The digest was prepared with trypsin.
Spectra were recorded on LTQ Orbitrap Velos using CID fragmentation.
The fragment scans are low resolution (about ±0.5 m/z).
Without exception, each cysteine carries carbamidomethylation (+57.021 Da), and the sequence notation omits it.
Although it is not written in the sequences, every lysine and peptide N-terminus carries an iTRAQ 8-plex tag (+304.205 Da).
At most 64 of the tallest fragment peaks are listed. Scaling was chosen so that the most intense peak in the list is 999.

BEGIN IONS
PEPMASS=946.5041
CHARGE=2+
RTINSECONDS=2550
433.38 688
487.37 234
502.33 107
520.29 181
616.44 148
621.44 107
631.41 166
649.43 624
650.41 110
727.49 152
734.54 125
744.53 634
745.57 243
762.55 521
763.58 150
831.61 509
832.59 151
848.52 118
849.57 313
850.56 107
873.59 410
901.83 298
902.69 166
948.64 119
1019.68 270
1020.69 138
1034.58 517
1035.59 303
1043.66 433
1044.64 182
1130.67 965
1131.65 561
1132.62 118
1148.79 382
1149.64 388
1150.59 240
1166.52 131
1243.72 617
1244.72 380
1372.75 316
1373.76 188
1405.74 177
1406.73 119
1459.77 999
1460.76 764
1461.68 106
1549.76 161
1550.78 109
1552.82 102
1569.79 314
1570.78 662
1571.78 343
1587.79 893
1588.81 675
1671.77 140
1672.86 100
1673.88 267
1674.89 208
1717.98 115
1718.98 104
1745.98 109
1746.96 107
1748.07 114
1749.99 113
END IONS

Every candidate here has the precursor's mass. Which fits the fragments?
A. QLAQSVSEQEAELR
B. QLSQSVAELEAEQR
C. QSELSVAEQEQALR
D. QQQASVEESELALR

Which one? C, QSELSVAEQEQALR.

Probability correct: 99%
Peak annotations: 487.37 y4 | 616.44 y5 | 744.53 y6 | 873.59 y7 | 1043.66 y9 | 1130.67 y10 | 1243.72 y11 | 1372.75 y12 | 1459.77 y13 | 433.38 b1 | 520.29 b2 | 649.43 b3 | 762.55 b4 | 849.57 b5 | 948.64 b6 | 1019.68 b7 | 1148.79 b8 | 1405.74 b10 | 1717.98 b13 | 727.49 y6-17 | 502.33 b2-18 | 631.41 b3-18 | 831.61 b5-18 | 621.44 a3 | 734.54 a4 | 650.41 b3 13C | 763.58 b4 13C | 850.56 b5 13C | 1020.69 b7 13C | 1044.64 y9 13C | 1131.65 y10 13C | 1244.72 y11 13C | 1373.76 y12 13C | 1406.73 b10 13C | 1460.76 y13 13C | 1718.98 b13 13C